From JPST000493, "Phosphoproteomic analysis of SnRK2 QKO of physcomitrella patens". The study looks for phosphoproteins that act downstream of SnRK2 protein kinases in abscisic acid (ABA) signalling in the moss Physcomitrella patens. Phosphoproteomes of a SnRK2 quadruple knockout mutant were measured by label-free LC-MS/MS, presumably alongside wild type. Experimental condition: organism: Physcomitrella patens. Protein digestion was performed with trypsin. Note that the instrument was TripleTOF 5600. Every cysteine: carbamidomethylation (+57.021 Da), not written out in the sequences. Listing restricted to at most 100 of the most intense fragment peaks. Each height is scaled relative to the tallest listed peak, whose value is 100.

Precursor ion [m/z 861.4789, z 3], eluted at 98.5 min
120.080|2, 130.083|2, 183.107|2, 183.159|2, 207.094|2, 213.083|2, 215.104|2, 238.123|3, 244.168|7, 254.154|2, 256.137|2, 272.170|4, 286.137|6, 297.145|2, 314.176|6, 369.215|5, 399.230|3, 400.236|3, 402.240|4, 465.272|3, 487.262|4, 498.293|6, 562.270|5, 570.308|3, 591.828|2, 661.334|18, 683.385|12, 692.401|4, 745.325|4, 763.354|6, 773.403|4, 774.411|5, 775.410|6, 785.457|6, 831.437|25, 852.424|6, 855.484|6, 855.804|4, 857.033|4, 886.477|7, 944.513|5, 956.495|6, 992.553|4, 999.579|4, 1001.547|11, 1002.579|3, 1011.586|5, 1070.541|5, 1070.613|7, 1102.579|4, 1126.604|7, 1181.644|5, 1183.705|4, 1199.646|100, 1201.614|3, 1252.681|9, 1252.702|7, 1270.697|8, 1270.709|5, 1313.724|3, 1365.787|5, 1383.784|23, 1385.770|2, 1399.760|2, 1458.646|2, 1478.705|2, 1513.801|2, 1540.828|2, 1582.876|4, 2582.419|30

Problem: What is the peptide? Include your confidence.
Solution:
  VDVALTGSQKALSLPTGLGIVCASPK: very high

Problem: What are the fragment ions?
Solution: 1199.646 [y12]; 2582.419 [precursor]; 831.437 [y8]; 1383.784 [b14]; 661.334 [y6]; 683.385 [b14-H2O++]; 1001.547 [y10]; 1252.681 [b13-H2O]; 1270.697 [b13]; 244.168 [y2]; 1126.604 [b23++]; 314.176 [b3]; 498.293 [b5]; 855.484 [precursor-H2O+++]; 286.137 [int. DVA]; 562.270 [y5]; 369.215 [int. LPTG]; 774.411 [y7]; 944.513 [y9]; 1365.787 [b14-H2O]; 1181.644 [y12-H2O]; 1102.579 [y11]; 692.401 [b14++]; 855.804 [precursor-NH3+++]; 992.553 [y20++]; 402.240 [y4]; 1002.579 [b21-NH3++]; 215.104 [b2]; 1399.760 [y14]

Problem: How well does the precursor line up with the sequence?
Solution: Since the calculated m/z is 861.4789, the error works out to 0.0 ppm.

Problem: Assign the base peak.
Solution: Peak m/z 1199.646 -> y12: the last 12 residues (PTGLGIVCASPK), charge 1+.